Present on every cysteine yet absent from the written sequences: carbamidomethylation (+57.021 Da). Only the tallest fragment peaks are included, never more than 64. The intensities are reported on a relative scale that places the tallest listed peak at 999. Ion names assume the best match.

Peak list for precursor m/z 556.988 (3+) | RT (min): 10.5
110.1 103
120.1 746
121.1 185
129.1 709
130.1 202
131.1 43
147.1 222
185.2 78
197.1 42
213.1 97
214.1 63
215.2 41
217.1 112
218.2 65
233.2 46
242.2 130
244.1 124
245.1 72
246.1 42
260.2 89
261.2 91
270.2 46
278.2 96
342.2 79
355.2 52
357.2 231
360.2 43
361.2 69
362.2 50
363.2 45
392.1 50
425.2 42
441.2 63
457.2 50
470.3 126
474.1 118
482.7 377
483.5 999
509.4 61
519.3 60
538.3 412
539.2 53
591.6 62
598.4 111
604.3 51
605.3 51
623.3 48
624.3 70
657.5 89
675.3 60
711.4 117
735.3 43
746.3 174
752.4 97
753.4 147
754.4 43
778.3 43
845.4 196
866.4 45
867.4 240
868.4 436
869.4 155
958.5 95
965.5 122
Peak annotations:
y1 +K	147.1
y2 +M	278.2
y3 +Y	441.2
y4 +P	538.3
y5 +H	675.3
y6 +A	746.3
y7 +V	845.4
y8 +L	958.5
b2 +LK	242.2
b3 +I	355.2
b4 +D	470.3
b5 +Q	598.4
b6 +I	711.4
y1-H2O	129.1
y2-H2O	260.2
b13-NH3 2+ or b13-H2O 2+	753.4
imm. H	110.1
y4 13C	539.2
Candidates, best first:
1) LKIDQILVAHPYMK (confidence 99%)
Chemical formula: C78H129N19O19S | Calculated mass: 1667.9433 Da | Backbone bonds with an ion: 12 of 13 | Observed mass: 1667.942 Da | Order not fixed by the main ion series: L1-K2

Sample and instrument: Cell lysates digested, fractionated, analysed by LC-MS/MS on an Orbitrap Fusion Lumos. Digestion protease: trypsin. Instrument of acquisition: Orbitrap Fusion Lumos. Fragment tolerance: 0.5 m/z.